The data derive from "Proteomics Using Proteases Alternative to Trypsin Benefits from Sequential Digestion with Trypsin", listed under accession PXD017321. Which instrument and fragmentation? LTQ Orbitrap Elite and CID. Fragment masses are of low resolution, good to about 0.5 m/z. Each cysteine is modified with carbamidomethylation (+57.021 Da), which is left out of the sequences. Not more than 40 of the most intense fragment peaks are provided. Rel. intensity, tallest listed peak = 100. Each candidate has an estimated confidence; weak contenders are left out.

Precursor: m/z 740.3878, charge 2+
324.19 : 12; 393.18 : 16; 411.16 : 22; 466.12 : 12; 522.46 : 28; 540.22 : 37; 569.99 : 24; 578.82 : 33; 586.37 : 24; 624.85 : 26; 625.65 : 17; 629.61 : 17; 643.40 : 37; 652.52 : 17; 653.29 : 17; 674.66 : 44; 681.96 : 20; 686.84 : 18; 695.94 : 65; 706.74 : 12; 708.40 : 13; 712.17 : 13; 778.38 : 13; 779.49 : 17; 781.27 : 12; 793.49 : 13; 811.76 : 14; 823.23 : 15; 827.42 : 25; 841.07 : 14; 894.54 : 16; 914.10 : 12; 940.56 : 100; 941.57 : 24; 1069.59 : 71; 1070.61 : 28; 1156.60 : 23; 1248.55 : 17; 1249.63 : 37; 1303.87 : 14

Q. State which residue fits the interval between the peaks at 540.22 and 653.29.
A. The spacing of 113.07 matches leucine or isoleucine (L/I), whose residue mass is 113.08.

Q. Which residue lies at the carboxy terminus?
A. Alanine (A).

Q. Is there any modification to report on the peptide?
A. The answer is no.

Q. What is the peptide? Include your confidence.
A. DSAALQKLLESFSA, near certain

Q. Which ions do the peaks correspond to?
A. y3 = 324.19, y4-H2O = 393.18, y4 = 411.16, y5 = 540.22, b11^2 = 578.82, b6 = 586.37, b12^2 = 652.52, y6 = 653.29, b13^2 = 695.94, b8 = 827.42, y8 = 894.54, b9 = 940.56, b9 iso1 = 941.57, b10 = 1069.59, b10 iso1 = 1070.61, b11 = 1156.60

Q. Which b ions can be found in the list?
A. b6, b8, b9, b10, b11, b12 and b13.

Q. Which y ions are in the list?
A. y3, y4, y5, y6 and y8.

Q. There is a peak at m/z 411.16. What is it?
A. The signal at m/z 411.16 corresponds to y4, namely the last 4 residues (SFSA), charge 1+.

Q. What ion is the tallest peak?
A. The peak at m/z 940.56 is assigned to b9, which represents the first 9 residues (DSAALQKLL), charge 1+.